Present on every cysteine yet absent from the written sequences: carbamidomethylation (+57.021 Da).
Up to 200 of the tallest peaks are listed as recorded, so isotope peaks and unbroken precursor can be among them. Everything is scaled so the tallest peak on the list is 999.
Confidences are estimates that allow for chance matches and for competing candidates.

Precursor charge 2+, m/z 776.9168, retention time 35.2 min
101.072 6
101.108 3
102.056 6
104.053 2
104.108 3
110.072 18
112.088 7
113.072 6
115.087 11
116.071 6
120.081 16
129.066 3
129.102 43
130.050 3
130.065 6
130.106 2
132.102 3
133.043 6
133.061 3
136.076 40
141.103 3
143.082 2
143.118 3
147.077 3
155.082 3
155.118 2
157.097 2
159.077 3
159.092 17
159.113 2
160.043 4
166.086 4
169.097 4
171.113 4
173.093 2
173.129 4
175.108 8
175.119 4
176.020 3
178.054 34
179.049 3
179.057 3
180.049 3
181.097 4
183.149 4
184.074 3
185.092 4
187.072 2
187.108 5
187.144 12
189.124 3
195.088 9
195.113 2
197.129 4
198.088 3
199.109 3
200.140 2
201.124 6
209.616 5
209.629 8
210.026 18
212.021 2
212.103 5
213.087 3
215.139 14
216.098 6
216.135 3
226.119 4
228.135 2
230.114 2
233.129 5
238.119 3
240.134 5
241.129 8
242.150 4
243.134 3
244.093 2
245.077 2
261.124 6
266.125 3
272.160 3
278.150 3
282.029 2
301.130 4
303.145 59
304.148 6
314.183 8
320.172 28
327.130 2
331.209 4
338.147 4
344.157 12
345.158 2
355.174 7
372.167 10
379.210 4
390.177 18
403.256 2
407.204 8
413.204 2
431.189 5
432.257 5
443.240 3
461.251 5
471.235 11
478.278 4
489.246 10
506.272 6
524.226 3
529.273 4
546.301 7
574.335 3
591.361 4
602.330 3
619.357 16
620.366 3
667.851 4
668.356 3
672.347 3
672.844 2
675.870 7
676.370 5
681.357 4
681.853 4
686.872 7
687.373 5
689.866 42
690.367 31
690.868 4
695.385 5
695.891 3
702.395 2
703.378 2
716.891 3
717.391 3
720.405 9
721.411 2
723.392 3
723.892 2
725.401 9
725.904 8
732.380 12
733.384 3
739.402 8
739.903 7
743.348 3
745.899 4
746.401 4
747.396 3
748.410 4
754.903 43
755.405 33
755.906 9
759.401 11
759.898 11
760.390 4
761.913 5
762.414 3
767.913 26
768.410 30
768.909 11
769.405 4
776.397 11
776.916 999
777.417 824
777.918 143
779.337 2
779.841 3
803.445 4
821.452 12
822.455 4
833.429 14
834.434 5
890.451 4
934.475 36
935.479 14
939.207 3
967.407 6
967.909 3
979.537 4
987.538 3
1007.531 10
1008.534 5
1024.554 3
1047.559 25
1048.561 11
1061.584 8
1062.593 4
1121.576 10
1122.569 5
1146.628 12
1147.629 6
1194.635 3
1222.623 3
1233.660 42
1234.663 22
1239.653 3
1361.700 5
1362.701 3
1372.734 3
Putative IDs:
- YRSVITTWNTRVG (99%)
PTMs: none | Elemental formula: C69H109N21O20 | Mass error: +2.1 ppm | Share of listed intensity explained: 80% | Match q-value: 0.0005 | Precursor neutral mass: 1551.819 Da | Termini: one end was not made by the enzyme | Stretches of unproven order: none
Annotated peaks: 112.088: imm. R-NH3, 136.076: imm. Y, 157.097: y2-H2O, 159.092: imm. W, 159.113: SV-CO internal, 169.097: SV-H2O internal, 175.108: y2, 187.108: SV internal, 187.144: IT-CO internal, 197.129: IT-H2O internal, 198.088: NT-H2O internal, 215.139: IT internal, 216.098: NT internal, 301.130: WN internal, 303.145: b2-NH3, 304.148: b2-NH3 M+1, 314.183: y3-NH3, 320.172: b2, 331.209: y3, 379.210: a3, 390.177: b3-NH3, 407.204: b3, 432.257: y4, 478.278: a4, 489.246: b4-NH3, 506.272: b4, 529.273: y5-NH3, 546.301: y5, 591.361: a5, 602.330: b5-NH3, 619.357: b5, 620.366: b5 M+1, 681.357: b11-NH3^2, 681.853: b11-NH3^2 M+1, 686.872: y12-NH3^2, 687.373: y12-NH3^2 M+1, 689.866: b11^2, 690.367: b11^2 M+1, 690.868: b11^2 M+2, 695.385: y12^2, 695.891: y12^2 M+1, 702.395: b6-H2O, 703.378: b6-NH3, 720.405: b6, 721.411: b6 M+1, 732.380: y6, 733.384: y6 M+1, 739.402: b12^2, 739.903: b12^2 M+1, 767.913: parent-H2O^2, 768.410: parent-NH3^2, 768.909: parent-NH3^2 M+1, 769.405: parent-NH3^2 M+2, 776.916: parent^2, 777.417: parent^2 M+1, 777.918: parent^2 M+2, 803.445: b7-H2O, 821.452: b7, 822.455: b7 M+1, 833.429: y7, 834.434: y7 M+1, 934.475: y8, 935.479: y8 M+1, 979.537: a8, 1007.531: b8, 1008.534: b8 M+1, 1047.559: y9, 1048.561: y9 M+1, 1121.576: b9, 1146.628: y10, 1147.629: y10 M+1, 1194.635: a10, 1222.623: b10, 1233.660: y11, 1234.663: y11 M+1, 1361.700: b11-NH3, 1362.701: b11-NH3 M+1, 1372.734: y12-NH3

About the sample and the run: Sample from Macrostomum lignano. Sample conditions: strain: DV1; material: tail tissue; extract: deglycosylated. Proteolysis was carried out with Lys-N. MS2 spectra: HCD, acquired on Q Exactive.